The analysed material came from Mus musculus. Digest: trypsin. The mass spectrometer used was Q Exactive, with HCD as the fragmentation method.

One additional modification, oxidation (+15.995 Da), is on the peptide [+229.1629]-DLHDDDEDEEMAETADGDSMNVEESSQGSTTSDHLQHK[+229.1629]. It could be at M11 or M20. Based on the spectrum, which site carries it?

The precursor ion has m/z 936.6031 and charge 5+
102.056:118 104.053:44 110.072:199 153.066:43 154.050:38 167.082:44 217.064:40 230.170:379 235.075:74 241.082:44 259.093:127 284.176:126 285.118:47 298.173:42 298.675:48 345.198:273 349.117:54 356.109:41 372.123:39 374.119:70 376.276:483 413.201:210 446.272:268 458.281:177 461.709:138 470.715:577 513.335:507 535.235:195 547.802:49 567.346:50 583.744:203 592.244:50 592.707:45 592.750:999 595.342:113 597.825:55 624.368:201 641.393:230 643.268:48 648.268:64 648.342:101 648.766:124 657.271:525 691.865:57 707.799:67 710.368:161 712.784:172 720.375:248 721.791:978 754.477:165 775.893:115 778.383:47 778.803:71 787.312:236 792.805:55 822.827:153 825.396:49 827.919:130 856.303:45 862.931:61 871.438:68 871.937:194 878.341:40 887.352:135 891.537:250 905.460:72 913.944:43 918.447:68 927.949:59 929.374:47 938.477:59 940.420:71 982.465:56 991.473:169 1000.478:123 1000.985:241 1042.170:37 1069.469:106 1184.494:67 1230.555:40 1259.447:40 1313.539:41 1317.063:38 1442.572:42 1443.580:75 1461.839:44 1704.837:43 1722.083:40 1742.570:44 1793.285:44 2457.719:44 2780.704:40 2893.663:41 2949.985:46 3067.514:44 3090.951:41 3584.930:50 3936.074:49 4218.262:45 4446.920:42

A modification at M20 accounts for b11^2+ at 787.312, b12^2+ at 822.827 and b13^2+ at 887.352, whereas one at M11 does not. The answer is M20, corresponding to [+229.1629]-DLHDDDEDEEMAETADGDSM[+15.9949]NVEESSQGSTTSDHLQHK[+229.1629].

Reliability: near certain
Annotated peaks: {"b8^2+": 592.750, "b10^2+": 721.791, "b6^2+": 470.715, "b9^2+": 657.271, "y2": 513.335, "y1": 376.276, "whole tag": 230.170, "b1": 345.198, "y5^2+": 446.272, "y5": 891.537, "y11^2+": 720.375, "y16^2+ M+1": 1000.985, "b11^2+": 787.312, "y3": 641.393, "b5^2+": 413.201, "b8-H2O^2+": 583.744, "y3-NH3": 624.368, "imm(H)": 110.072, "b7^2+": 535.235, "b2": 458.281, "b10-H2O^2+": 712.784, "y16-H2O^2+": 991.473, "y4": 754.477, "b4": 710.368, "b12^2+": 822.827, "b6-H2O^2+": 461.709, "b13^2+": 887.352, "y13^2+": 827.919, "internal EE": 259.093, "y16^2+": 1000.478, "imm(E)": 102.056, "y12-NH3^2+": 775.893, "b3": 595.342, "b7": 1069.469, "internal SM[+15.9949]": 235.075, "b6": 940.420, "internal EDE": 374.119, "y14^2+": 871.438, "b8": 1184.494, "b9-H2O^2+": 648.268, "y14-NH3^2+": 862.931, "y10^2+": 691.865, "y8^2+": 597.825, "internal SM[+15.9949]N": 349.117, "a3": 567.346, "b5": 825.396, "internal EE-H2O": 241.082, "imm(M)": 104.053, "b3^2+": 298.173, "b10": 1442.572, "b9": 1313.539, "internal EDE-H2O": 356.109, "internal SM[+15.9949]-H2O": 217.064, "b13-H2O^2+": 878.341}